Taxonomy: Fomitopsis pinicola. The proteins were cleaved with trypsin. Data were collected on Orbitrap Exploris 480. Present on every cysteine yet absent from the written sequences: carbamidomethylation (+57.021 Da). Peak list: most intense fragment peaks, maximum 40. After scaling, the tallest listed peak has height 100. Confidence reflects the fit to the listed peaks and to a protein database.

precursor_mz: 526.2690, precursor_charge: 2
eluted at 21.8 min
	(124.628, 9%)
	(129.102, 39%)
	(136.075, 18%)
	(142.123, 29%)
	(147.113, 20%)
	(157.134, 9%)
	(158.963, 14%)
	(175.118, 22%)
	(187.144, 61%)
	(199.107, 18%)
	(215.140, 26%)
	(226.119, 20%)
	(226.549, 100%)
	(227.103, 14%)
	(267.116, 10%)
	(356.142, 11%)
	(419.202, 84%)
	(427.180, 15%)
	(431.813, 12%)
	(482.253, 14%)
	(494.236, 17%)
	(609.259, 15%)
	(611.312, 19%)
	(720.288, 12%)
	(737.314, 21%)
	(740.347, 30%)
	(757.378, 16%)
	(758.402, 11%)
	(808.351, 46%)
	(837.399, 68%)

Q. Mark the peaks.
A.
y1-H2O 129.10
Imm-Y 136.08
y1 147.11
a2 187.14
int(TP) 199.11
b2 215.14
int(PE) 227.10
int(PEE) 356.14
y7^2 419.20
int(PEEA) 427.18
y5 611.31
y6 740.35
y7 837.40

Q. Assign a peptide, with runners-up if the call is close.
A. ITPEEATYK (prob. 99%)

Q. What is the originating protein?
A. 40S ribosomal protein S4 (FOMPIDRAFT_1022605, S8EEK6, Fomitopsis schrenkii), residues 96 to 104.